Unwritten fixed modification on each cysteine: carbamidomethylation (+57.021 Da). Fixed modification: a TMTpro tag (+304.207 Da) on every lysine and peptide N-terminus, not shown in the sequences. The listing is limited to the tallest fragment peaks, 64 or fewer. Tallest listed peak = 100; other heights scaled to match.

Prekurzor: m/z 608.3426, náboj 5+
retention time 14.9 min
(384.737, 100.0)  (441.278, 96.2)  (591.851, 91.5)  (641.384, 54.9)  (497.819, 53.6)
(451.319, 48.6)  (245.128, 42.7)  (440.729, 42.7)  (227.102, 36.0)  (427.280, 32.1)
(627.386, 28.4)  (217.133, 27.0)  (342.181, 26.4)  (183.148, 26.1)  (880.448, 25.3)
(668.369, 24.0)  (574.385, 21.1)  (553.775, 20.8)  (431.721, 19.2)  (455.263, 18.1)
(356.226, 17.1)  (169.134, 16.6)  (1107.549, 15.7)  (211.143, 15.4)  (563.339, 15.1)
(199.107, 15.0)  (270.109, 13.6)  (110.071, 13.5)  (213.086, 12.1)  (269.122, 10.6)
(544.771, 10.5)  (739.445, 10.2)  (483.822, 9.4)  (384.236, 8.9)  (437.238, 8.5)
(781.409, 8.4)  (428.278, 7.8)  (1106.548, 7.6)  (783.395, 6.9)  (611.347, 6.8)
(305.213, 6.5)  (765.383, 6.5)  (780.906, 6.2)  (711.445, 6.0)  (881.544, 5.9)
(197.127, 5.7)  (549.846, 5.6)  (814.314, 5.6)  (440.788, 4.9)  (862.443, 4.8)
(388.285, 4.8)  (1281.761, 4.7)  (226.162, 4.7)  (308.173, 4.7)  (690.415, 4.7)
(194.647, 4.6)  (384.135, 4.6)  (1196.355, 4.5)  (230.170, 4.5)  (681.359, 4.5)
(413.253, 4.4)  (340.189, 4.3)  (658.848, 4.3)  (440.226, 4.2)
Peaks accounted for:
451.319  y1
226.162  y1^2
611.347  y2
668.369  y3
783.395  y4
880.448  y5
440.729  y5^2
1106.548  y7
553.775  y7^2
658.848  y9^2
780.906  y11^2
574.385  b3
711.445  b4
356.226  b4^2
384.737  b5^2
881.544  b6
441.278  b6^2
497.819  b7^2
563.339  b8^2
591.851  b9^2
1281.761  b10
641.384  b10^2
739.445  b12^2
765.383  y4-H2O
862.443  y5-H2O
431.721  y5-H2O^2
544.771  y7-H2O^2
169.134  int. VP-CO
183.148  int. PI-CO
197.127  int. VP
199.107  int. PE-CO
211.143  int. PI
213.086  int. PD
217.133  int. PF-CO
227.102  int. PE
245.128  int. PF
270.109  int. PDG
308.173  int. HGI
342.181  int. PFP
437.238  int. PIPE
455.263  int. PFPI
681.359  int. PFPIPE
110.071  H immonium
305.213  intact tag
781.409  y11^2 13C
Likeliest peptide: AVVHGILMGVPVPFPIPEPDGCK (0.99)
PTMs: only the fixed ones
Calculated monoisotopic mass: 3036.6790 Da
Error: -0.8 ppm
Bond coverage: 16 of 22
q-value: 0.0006
Protein match: NPC intracellular cholesterol transporter 2 (NPC2, P61916)
Residues: 72-94
Neutral mass: 3036.677 Da
Stretches of unproven order: A1-V3, P11-V12, P13-F14, P15-I16, P17-E18

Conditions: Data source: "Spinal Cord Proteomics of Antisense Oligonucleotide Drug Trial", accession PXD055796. Derived from Homo sapiens. Conditions of this sample: run type: fraction series; material: spinal cord tissue; extract: high-pH reversed-phase peptide fraction; fraction: 43. The protease used was trypsin. Recorded with HCD fragmentation (instrument: Orbitrap Astral).